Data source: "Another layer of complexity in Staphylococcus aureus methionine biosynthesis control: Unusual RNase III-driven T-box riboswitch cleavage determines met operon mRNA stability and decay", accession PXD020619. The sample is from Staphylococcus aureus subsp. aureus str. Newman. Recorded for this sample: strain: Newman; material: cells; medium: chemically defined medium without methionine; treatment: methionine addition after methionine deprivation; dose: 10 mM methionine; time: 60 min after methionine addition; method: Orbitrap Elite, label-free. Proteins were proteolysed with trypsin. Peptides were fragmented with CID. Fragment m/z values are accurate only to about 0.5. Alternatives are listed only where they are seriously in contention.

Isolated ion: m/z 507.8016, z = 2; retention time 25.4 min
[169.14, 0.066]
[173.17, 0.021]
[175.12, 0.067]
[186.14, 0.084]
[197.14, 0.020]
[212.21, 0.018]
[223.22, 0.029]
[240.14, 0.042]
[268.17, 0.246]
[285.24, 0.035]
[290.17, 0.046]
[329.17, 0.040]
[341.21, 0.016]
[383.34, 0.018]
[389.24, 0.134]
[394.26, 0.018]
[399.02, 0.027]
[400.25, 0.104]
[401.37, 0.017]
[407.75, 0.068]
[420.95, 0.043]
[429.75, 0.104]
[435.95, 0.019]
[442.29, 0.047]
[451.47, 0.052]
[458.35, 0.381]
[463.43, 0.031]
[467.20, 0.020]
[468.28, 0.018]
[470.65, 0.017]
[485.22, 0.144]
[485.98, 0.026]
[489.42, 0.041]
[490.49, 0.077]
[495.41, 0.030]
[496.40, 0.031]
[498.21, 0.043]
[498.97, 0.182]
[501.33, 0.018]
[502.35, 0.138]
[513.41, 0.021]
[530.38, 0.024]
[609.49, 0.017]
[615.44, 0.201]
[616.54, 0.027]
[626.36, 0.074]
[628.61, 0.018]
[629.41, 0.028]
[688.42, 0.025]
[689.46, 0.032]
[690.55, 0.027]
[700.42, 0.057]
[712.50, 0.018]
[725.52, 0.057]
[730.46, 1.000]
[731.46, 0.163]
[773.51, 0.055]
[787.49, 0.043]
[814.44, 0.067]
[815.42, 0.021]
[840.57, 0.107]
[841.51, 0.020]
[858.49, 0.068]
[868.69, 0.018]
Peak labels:
175.12,y(1) +R
290.17,y(2) +D
389.24,y(3) +V
502.35,y(4) +I
615.44,y(5) +I
730.46,y(6) +D
858.49,y(7) +K
429.75,y(7)^2
285.24,b(2) +[+57.0215]-VK
400.25,b(3) +D
513.41,b(4) +I
626.36,b(5) +I
725.52,b(6) +V
268.17,b(2)-NH3
495.41,b(4)-H2O
496.40,b(4)-NH3
840.57,b(7) or y(7)-H2O
498.97,precursor-H2O^2
401.37,b(3) isotope
616.54,y(5) isotope
731.46,y(6) isotope
Possible identities:
1. [+57.0215]-VKDIIVDR 80%
Observed mass: 1013.589 Da